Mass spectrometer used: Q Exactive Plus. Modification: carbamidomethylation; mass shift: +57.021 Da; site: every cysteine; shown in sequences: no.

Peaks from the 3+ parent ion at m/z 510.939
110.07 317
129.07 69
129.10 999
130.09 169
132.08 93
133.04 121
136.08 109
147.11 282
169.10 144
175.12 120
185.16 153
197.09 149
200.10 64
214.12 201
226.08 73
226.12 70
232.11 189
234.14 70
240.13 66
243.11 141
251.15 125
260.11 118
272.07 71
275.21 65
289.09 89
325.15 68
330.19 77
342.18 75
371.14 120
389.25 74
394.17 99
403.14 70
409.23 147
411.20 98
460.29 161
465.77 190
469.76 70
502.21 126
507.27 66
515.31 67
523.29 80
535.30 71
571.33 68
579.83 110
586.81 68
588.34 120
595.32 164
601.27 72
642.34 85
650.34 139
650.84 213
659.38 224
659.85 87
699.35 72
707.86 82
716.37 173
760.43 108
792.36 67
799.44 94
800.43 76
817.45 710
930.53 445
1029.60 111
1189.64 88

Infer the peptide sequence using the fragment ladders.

Converting the precursor at m/z 510.939 (3+) to neutral mass gives 1529.795 Da.

Beginning at water plus a proton (19.018), read the y ions from the C-terminus:
y1 147.11: +128.09 = K
y2 275.21: +128.10 = K
y3 389.25: +114.04 = N
y4 460.29: +71.04 = A
y5 588.34: +128.05 = Q
y6 659.38: +71.04 = A
y7 760.43: +101.05 = T
y8 817.45: +57.02 = G
y9 930.53: +113.08 = L/I
y10 1029.60: +99.07 = V
y11 1189.64: +160.04 = C(+57.02)
Last y ion to whole peptide (MH+): 341.16 = an unresolved gap

The b series goes from the N-terminus, and its starting value is a proton (1.007):
b2 214.12: +213.11 = a gap that fits G + R, or N + V (order open)
b3 342.18: +128.06 = Q
b4 502.21: +160.03 = C(+57.02)
b5 601.27: +99.06 = V

Partial sequence: [gap 213.11]QCVLGTAQANKK. L = Leu or Ile.

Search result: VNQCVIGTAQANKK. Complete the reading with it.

- VN: calculated 213.111, observed 213.11
Total: 1529.798 Da calculated, 1529.795 Da from the precursor.

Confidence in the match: 99%
Annotation:
129.10 y1-H2O
130.09 y1-NH3
133.04 imm(C(cam))
147.11 y1
197.09 b2-NH3
200.10 int AQ
214.12 b2
232.11 int CV-CO
243.11 int NQ
260.11 int CV
275.21 y2
289.09 int QC
325.15 b3-NH3
330.19 y6^2+
342.18 b3
389.25 y3
403.14 int NQC
409.23 y8^2+
460.29 y4
465.77 y9^2+
502.21 b4
515.31 y10^2+
571.33 y5-NH3
586.81 y11-NH3^2+
588.34 y5
595.32 y11^2+
601.27 b5
650.34 y12-H2O^2+
650.84 y12-NH3^2+
659.38 y6
707.86 y13-NH3^2+
716.37 y13^2+
760.43 y7
799.44 y8-H2O
800.43 y8-NH3
817.45 y8
930.53 y9
1029.60 y10
1189.64 y11